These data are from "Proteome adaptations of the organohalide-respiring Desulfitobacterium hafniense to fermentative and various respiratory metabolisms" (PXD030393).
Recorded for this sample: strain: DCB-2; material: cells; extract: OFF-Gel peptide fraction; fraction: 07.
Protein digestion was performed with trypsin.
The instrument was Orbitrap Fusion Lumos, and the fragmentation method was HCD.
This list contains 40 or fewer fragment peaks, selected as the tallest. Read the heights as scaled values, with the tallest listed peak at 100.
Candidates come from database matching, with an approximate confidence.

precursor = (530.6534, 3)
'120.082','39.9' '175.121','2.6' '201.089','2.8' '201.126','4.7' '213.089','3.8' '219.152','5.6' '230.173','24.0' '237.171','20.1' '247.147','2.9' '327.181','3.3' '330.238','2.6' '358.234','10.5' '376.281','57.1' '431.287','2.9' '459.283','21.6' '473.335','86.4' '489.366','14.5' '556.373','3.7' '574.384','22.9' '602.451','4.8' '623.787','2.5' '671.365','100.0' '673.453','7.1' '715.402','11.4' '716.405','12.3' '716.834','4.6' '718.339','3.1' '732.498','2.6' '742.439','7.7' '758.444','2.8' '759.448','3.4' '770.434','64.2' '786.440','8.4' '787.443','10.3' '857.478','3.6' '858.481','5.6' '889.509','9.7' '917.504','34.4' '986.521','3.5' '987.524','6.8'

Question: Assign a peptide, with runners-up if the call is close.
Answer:
- [TMT6plex]-QTPDVFVTPK[TMT6plex] 0.99

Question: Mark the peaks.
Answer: {"671.365": "b4", "473.335": "y2", "770.434": "b5", "376.281": "y1", "120.082": "F immonium", "917.504": "b6", "230.173": "cleaved tag", "574.384": "y3", "459.283": "b2", "237.171": "y2(2+)", "358.234": "b1", "889.509": "a6", "742.439": "a5", "673.453": "y4", "219.152": "internal-VF-CO", "201.126": "internal-VT", "213.089": "internal-PD", "556.373": "y3-H2O", "247.147": "internal-VF", "431.287": "a2", "330.238": "a1"}

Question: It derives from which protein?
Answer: FAD linked oxidase domain protein (Dhaf_4518, B8FWM1), residues 40 to 49.

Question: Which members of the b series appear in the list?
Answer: b1, b2, b4, b5 and b6.

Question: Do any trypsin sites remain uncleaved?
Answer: The peptide contains none.

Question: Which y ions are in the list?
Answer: y1, y2, y3 and y4.